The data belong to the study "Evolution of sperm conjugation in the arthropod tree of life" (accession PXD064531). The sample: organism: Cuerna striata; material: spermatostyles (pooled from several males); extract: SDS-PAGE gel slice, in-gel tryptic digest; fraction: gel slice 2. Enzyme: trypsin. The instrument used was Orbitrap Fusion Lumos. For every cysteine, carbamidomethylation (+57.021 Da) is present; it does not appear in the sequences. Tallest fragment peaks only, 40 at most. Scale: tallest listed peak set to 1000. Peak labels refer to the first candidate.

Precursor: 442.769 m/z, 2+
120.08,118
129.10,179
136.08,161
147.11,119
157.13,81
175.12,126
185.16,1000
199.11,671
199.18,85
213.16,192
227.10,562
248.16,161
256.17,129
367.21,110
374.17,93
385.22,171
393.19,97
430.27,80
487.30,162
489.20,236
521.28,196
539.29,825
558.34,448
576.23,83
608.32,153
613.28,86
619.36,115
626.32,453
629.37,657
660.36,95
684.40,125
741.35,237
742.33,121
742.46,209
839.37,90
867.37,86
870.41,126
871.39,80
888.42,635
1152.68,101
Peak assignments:
ion	m/z
y1	175.12
b3	256.17
y4	487.30
y5	558.34
y6	629.37
y7	742.46
Best hit: AALAALQAR
Confidence: confident, 99%
Modified residues: none; Calculated monoisotopic mass: 883.5240 Da; Matched intensity: 18%; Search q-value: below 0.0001; Protein: SAM-dependent MTase RsmB/NOP-type domain-containing protein (g.38888, A0A1B6ENU2); Observed mass: 883.523 Da
Another precursor seems to contribute: VIPEFDSPGHTK, 3+, precursor 442.89. Ions: y1 147.11, b2 213.16, y2 248.16, y3 385.22, y5 539.29, y6 626.32, y7 741.35, y8 888.42